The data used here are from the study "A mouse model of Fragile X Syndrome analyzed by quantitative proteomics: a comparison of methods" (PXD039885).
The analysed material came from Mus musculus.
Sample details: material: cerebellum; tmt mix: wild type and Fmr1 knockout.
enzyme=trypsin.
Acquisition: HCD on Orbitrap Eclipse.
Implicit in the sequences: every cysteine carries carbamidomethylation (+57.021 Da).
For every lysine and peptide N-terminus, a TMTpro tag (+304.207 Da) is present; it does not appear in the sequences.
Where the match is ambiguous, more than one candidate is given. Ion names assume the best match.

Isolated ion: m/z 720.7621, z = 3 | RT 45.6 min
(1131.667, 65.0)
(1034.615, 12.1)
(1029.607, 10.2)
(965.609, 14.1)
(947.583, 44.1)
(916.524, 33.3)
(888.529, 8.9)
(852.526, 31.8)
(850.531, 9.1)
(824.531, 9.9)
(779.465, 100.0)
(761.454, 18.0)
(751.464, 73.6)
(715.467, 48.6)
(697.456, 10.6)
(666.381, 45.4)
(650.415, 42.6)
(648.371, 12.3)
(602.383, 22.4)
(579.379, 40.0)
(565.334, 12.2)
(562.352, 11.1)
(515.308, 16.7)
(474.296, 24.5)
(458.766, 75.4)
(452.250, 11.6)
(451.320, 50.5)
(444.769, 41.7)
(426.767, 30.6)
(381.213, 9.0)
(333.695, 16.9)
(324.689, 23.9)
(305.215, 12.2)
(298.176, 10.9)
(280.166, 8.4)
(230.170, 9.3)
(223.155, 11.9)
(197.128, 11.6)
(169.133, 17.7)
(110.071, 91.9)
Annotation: 451.320 = y(1); 579.379 = y(2); 650.415 = y(3); 751.464 = y(4); 850.531 = y(5); 947.583 = y(6); 474.296 = y(6) 2+; 1034.615 = y(7); 1131.667 = y(8); 452.250 = b(1); 565.334 = b(2); 666.381 = b(3); 779.465 = b(4); 916.524 = b(5); 458.766 = b(5) 2+; 1029.607 = b(6); 515.308 = b(6) 2+; 562.352 = y(2)-NH3; 602.383 = b(3)-CH4SO; 648.371 = b(3)-H2O; 715.467 = b(4)-CH4SO; 761.454 = b(4)-H2O; 852.526 = b(5)-CH4SO; 965.609 = b(6)-CH4SO; 888.529 = a(5); 169.133 = int(PV-CO); 197.128 = int(PV); 280.166 = int(LPS-H2O); 298.176 = int(LPS); 381.213 = int(PSPV); 110.071 = imm(H); 305.215 = whole tag
Proposed peptide: M(ox)ITIHLPSPVTAQK, 99%
Modifications: oxidation on M1
Molecular formula: C85[13C]14H168N20[15N]4O26S
Theoretical neutral mass: 2159.2633 Da
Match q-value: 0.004
Precursor neutral mass: 2159.264 Da
Order taken from the database: none